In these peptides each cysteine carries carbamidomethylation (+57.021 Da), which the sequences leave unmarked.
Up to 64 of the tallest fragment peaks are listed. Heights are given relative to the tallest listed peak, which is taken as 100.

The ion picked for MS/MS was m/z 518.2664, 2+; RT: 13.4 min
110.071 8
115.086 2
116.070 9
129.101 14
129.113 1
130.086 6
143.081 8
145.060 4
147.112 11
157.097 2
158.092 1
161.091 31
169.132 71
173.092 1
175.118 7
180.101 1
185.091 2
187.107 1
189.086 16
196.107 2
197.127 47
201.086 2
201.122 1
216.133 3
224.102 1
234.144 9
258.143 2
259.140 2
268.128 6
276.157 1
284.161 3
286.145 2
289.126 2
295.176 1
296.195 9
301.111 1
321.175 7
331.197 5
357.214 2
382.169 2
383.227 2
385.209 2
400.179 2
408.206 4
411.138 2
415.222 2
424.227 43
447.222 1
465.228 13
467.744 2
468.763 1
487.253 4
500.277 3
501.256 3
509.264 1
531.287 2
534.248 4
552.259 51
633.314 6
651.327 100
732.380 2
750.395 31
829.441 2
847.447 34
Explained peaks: y1 +K (147.11); y2 +S (234.14); y3 +S (321.18); y4 +S (408.21); y5 +G (465.23); y6 +S (552.26); y7 +V (651.33); y8 +V (750.40); y9 +P (847.45); y9++ (424.23); y10++ +S (467.74); b2 +TS (189.09); b4 +PV (385.21); y1-H2O (129.10); y1-NH3 (130.09); y2-H2O (216.13); y6-H2O (534.25); y7-H2O (633.31); y8-H2O (732.38); y9-H2O (829.44); y9-H2O++ (415.22); b3-H2O (268.13); a2 (161.09); a3 (258.14); a4 (357.21); precursor-H2O++ (509.26); internal SG (145.06); internal SP-CO (157.10); internal PV-CO (169.13); internal SP (185.09); internal VS (187.11); internal PV (197.13); internal SPV (284.16); internal PVV (296.20); internal SPVV (383.23)
Best candidate: TSPVVSGSSSK
How sure: secure, 99%
Formula: C42H74N12O18; Calculated mass: 1034.5244 Da; Explained intensity: 87%; Backbone bonds with an ion: 10 of 10; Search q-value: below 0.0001; Taxon: Homo sapiens; Order taken from the database: none

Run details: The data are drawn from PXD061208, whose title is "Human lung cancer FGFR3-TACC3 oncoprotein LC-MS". Origin (species): Homo sapiens. The sample: strain: A549; material: cell lysate immunoprecipitate; extract: anti-FLAG immunoprecipitation. Protease: trypsin. The fragmentation method was HCD, and the measurements were made on Orbitrap Exploris 480.